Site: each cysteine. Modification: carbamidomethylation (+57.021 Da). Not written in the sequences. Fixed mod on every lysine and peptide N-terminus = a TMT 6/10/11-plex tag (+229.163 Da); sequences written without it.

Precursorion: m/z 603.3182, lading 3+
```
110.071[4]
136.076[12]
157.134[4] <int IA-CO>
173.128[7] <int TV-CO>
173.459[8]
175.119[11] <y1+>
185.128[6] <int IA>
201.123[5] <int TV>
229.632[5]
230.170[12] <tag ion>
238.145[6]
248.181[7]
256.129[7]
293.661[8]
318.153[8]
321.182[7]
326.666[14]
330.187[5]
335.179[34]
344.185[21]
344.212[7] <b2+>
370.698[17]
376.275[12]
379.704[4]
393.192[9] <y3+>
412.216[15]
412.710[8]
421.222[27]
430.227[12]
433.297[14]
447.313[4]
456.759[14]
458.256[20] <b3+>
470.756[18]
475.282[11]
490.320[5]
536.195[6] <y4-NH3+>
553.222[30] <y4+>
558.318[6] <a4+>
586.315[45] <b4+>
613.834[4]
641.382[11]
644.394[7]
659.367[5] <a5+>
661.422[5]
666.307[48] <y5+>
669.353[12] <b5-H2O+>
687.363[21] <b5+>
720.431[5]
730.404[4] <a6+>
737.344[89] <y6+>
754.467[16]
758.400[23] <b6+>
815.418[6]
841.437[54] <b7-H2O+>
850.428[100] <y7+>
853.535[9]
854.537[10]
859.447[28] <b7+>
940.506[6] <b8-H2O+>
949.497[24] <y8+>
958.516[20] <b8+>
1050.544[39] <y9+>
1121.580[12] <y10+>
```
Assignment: GGNQTATVIALCSMR
Probability correct: 0.99
PTMs: only the fixed ones
Monoisotopic mass: 1806.9283 Da
Backbone bonds with an ion: 12 of 14
Source protein: Outer dynein arm-docking complex subunit 2 (ODAD2, Q5T2S8)
Species: Homo sapiens
Observed mass: 1806.933 Da

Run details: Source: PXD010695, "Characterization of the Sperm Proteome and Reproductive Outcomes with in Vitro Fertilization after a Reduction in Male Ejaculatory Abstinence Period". Species: Homo sapiens. Experimental condition: material: sperm from semen; clinical group: normal. Proteolysis was carried out with trypsin. Run on Orbitrap Fusion, fragmented with HCD.